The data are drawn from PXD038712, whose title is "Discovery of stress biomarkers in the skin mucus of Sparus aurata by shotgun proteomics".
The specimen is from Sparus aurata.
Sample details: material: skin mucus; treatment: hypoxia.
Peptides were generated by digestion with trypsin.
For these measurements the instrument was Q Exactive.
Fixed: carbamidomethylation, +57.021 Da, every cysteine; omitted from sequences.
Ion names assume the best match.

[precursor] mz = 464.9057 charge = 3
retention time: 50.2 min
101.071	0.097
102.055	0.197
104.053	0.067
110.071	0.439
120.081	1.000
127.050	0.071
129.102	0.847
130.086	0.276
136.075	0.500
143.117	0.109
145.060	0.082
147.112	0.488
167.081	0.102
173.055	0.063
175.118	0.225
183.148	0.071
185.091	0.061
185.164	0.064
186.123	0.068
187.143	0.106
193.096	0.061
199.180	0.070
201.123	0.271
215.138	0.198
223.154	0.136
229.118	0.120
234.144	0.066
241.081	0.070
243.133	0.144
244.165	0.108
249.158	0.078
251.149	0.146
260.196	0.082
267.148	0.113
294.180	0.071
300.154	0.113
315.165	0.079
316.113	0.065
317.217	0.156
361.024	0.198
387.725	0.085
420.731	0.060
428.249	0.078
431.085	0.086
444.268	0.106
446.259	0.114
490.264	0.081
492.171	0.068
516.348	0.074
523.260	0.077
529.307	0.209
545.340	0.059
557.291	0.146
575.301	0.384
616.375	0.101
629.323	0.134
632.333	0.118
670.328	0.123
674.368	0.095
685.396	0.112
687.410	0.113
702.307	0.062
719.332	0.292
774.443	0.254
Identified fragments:
102.055,immonium E
120.081,immonium F
129.102,y1-H2O
130.086,y1-NH3
147.112,y1
260.196,y2
300.154,EGL internal
316.113,EEG internal
317.217,y3
428.249,y4-H2O
446.259,y4
490.264,b4
492.171,FDND internal
557.291,y5-H2O
575.301,y5
674.368,y6
702.307,b6-NH3
719.332,b6
Matches:
  KVFDNDVEEGLK (0.99)
PTMs: none
Explained intensity: 44%
Bond coverage: 7 of 11
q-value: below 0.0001
Protein's organism: Sparus aurata
Measured neutral mass: 1391.695 Da
Order not shown by the fragments: K1-D4, N5-D6